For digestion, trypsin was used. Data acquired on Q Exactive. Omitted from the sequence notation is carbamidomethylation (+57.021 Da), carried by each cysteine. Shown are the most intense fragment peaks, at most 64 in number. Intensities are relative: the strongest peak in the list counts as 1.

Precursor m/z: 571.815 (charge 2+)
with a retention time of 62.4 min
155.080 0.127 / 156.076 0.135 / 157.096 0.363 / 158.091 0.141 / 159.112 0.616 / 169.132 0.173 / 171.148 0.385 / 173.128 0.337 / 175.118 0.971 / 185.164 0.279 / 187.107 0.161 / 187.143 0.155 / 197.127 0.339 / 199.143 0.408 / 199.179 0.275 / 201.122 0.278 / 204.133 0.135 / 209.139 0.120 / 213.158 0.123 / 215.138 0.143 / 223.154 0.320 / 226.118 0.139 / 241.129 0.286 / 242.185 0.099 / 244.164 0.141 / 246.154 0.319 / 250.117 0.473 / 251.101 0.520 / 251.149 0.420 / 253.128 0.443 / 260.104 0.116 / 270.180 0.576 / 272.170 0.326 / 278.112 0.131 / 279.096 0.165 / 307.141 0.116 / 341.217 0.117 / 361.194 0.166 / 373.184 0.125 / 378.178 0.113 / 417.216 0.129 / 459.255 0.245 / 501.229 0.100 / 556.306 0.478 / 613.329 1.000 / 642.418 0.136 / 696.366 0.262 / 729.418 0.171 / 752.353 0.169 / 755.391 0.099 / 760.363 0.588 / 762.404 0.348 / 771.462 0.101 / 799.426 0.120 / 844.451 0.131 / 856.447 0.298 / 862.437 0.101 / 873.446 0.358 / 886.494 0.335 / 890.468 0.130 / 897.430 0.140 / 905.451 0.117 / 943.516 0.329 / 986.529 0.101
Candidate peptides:
1. GVLLM[Oxidation]GPPGTGK (confidence 90%)
Molecular formula: C50H87N13O15S
Share of listed intensity explained: 26%
Bond coverage: 7 of 11
Residues whose order the peaks leave open: G1-V2, P8-T10, G11-K12
Fragment annotation:
157.096,b2+
187.107,y2-NH3+
204.133,y2+
242.185,a3+
270.180,b3+
459.255,y5+
556.306,y6+
613.329,y7+
696.366,y8-CH4SO+
760.363,y8+
873.446,y9+
986.529,y10+